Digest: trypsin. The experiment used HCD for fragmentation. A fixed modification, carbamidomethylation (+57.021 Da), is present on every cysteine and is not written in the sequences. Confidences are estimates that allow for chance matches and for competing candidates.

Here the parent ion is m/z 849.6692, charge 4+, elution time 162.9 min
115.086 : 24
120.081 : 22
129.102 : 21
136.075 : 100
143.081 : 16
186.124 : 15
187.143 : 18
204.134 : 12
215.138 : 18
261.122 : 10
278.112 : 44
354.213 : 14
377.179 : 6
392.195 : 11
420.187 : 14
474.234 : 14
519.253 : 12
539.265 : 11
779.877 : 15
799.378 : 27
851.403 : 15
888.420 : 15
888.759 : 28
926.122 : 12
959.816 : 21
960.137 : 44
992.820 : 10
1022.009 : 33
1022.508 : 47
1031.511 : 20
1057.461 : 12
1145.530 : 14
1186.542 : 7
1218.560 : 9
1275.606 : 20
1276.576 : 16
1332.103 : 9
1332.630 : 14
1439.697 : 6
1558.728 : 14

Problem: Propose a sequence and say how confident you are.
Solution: AAYNVTLLNFMDPQKMPYLKEEPYFGMGK
Certainty: confident
Next best: none found

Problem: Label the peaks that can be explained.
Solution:
- 115.086: a_2
- 120.081: Imm-F
- 129.102: y_1-H2O
- 136.075: Imm-Y
- 143.081: b_2
- 186.124: y_2-H2O
- 187.143: int(TL-CO)
- 204.134: y_2
- 215.138: int(TL)
- 261.122: int(PY)
- 278.112: int(YN)
- 354.213: int(PQK)
- 377.179: int(YNV)
- 392.195: y_4
- 420.187: b_4
- 519.253: b_5
- 539.265: y_5
- 779.877: y_13^2+
- 799.378: y_7
- 888.420: y_22^3+
- 888.759: y_22^3+ 13C
- 926.122: y_23^3+
- 959.816: y_24^3+
- 992.820: y_25^3+
- 1022.009: y_17^2+
- 1022.508: y_17^2+ 13C
- 1057.461: y_9
- 1218.560: y_20^2+
- 1275.606: y_21^2+